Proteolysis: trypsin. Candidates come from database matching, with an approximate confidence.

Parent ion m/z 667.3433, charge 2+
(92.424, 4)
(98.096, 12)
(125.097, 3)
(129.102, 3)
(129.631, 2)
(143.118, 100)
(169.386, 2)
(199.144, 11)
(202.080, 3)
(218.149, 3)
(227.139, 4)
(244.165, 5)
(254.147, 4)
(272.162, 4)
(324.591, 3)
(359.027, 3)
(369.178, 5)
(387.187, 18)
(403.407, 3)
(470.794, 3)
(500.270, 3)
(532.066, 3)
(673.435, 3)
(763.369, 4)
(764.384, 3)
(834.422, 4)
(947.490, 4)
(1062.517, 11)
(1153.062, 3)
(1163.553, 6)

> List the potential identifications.
(+57.02)-ITDLAQC(+57.02)ASVAK (confidence 85%)

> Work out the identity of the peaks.
129.102: y1-H2O, 143.118: a1, 218.149: y2, 244.165: a2, 254.147: b2-H2O, 272.162: b2, 369.178: b3-H2O, 387.187: b3, 500.270: b4, 763.369: y7, 834.422: y8, 947.490: y9, 1062.517: y10, 1163.553: y11